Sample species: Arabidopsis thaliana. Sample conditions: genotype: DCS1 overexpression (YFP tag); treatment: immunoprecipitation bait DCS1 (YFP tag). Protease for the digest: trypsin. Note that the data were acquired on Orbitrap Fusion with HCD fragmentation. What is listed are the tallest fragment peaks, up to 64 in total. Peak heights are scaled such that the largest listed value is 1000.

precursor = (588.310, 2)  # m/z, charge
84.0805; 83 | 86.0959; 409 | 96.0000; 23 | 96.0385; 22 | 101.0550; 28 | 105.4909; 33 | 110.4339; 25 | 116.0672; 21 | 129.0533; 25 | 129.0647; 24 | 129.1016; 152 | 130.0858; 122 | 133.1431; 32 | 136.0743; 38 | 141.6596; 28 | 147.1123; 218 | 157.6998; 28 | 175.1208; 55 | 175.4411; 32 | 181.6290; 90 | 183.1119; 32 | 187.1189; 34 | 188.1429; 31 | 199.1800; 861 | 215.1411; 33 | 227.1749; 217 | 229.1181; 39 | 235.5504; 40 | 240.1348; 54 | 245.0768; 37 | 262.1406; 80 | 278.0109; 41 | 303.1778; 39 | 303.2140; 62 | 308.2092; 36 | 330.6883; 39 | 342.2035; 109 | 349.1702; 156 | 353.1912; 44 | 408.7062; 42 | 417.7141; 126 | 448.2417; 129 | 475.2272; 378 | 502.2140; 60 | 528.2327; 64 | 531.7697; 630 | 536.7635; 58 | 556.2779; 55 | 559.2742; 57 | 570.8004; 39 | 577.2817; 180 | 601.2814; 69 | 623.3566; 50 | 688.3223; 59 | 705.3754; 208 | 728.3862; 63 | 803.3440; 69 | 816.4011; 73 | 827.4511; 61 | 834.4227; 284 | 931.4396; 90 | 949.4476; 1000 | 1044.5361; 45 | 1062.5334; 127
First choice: LLDEKEVSDK (confident)
Monoisotopic mass: 1174.6081 Da
Explained peaks: 949.4476 is y8, 199.1800 is a2, 531.7697 is y9(2+), 86.0959 is imm L/I, 475.2272 is y8(2+), 834.4227 is y7, 147.1123 is y1, 227.1749 is b2, 705.3754 is y6, 577.2817 is y5, 349.1702 is y3, 129.1016 is y1-H2O, 448.2417 is y4, 1062.5334 is y9, 417.7141 is y7(2+), 130.0858 is y1-NH3, 342.2035 is b3, 931.4396 is y8-H2O, 84.0805 is imm K-NH3, 262.1406 is y2, 816.4011 is y7-H2O, 728.3862 is b6, 827.4511 is b7, 502.2140 is DEKE internal, 559.2742 is y5-H2O, 1044.5361 is y9-H2O, 353.1912 is y6(2+), 408.7062 is y7-H2O(2+), 229.1181 is LD internal, 245.0768 is DE internal